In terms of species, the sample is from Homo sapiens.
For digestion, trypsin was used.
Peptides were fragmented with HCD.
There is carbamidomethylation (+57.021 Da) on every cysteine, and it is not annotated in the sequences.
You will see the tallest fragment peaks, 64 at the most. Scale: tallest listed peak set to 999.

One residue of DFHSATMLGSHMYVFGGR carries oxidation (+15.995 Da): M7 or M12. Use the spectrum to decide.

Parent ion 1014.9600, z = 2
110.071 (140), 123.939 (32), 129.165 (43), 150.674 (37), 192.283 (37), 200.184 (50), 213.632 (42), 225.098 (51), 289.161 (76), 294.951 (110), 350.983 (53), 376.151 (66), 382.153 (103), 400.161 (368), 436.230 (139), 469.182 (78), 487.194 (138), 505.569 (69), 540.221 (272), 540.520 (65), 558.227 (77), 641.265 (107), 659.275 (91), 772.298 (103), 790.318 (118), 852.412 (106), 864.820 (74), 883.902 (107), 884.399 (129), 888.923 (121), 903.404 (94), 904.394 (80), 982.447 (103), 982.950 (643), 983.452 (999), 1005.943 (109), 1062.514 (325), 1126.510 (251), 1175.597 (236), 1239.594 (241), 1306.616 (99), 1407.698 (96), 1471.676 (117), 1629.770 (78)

DFHSATMLGSHM[Oxidation]YVFGGR, modified at M12. ion(s): b7+ at 790.318, y10+ at 1126.510 and y11+ at 1239.594 | fits: M12 | does not fit: M7.

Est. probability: 0.99
Labelled peaks: {"110.071": "immonium H", "225.098": "int HS", "289.161": "y3+", "382.153": "b3-H2O+", "400.161": "b3+", "436.230": "y4+", "469.182": "b4-H2O+", "487.194": "b4+", "540.221": "b5-H2O+", "558.227": "b5+", "641.265": "b6-H2O+", "659.275": "b6+", "772.298": "b7-H2O+", "790.318": "b7+", "883.902": "y16++", "884.399": "y16++ isotope", "903.404": "b8+", "982.447": "y8+", "982.950": "parent-CH4SO++", "983.452": "parent-CH4SO++ isotope", "1005.943": "parent-H2O++", "1062.514": "y10-CH4SO+", "1126.510": "y10+", "1175.597": "y11-CH4SO+", "1239.594": "y11+", "1471.676": "y13+", "1629.770": "y15+"}